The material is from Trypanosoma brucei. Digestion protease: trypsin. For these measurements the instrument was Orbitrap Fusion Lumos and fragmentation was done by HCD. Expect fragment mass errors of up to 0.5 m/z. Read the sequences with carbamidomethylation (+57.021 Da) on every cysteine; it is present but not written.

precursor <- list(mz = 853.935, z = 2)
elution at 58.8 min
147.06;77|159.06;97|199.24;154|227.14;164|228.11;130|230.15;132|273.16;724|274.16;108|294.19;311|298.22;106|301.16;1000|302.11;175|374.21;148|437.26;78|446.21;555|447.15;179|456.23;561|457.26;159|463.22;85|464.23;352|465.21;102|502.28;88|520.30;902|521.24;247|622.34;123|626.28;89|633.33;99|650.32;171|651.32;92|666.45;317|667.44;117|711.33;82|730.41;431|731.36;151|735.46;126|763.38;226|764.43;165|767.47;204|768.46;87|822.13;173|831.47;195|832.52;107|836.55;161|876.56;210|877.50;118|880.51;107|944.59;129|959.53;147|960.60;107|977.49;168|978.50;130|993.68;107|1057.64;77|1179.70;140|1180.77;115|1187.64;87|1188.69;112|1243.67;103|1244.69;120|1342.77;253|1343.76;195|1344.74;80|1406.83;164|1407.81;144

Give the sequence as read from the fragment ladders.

From precursor m/z 853.935 and charge 2+, the neutral mass comes to 1705.855 Da.

y-ion series, C-terminus onward, starting at 19.018 (water plus a proton):
y1 147.06: +128.04 = K/Q
y2 294.19: +147.13 = a mass that would fit F, or M(+15.99)
y4 520.30: +226.11 = possibly E + P, or L/I + L/I
y5 633.33: +113.03 = L/I
y6 730.41: +97.08 = P
y7 831.47: +101.06 = T
y8 944.59: +113.12 = L/I
y9 1057.64: +113.05 = L/I
y10 1243.67: +186.03 = W
y11 1406.83: +163.16 = Y
Final y -> MH+: 300.03 = possibly H + Y, or N + W

Here is the b series, read from the N-terminus and starting from a proton (1.007):
b2 301.16: +300.15 = possibly H + Y, or N + W
b3 464.23: +163.07 = Y
b4 650.32: +186.09 = W
b5 763.38: +113.06 = L/I
b6 876.56: +113.18 = L/I
b7 977.49: +100.93 = T
b9 1187.64: +210.15 = possibly L/I + P

Reading, N- to C-terminus: {300.15}YWLLTPL{226.11}{147.13}(K/Q) (unresolved stretches are given as masses). Read L as L or I.

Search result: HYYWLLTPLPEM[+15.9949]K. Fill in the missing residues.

Gap 300.15 -> HY (300.122)
Gap 226.11 -> PE (226.095)
Gap 147.13 -> M[+15.9949] (147.035)
The peptide's calculated mass is 1705.854 Da.

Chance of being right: 0.99
Assigned peaks: b2 at 301.16, y4 at 520.30, a2 at 273.16, b3-H2O at 446.21, y6 at 730.41, b3 at 464.23, y2 at 294.19, y4 M+1 at 521.24, b5 at 763.38, b6 at 876.56, y7 at 831.47, b3-H2O M+1 at 447.15, b4 at 650.32, b7 at 977.49, y11 at 1406.83, y6 M+1 at 731.36, b7-H2O at 959.53, y11 M+1 at 1407.81, b7 M+1 at 978.50, y8 at 944.59, a5 at 735.46, a4 or y10++ at 622.34, b6 M+1 at 877.50, y7 M+1 at 832.52, b7-H2O M+1 at 960.60, y10 at 1243.67, b3 M+1 at 465.21, y5 at 633.33, immonium W at 159.06, b4 M+1 at 651.32, y4-H2O at 502.28, b9 at 1187.64, y9 at 1057.64, y1 at 147.06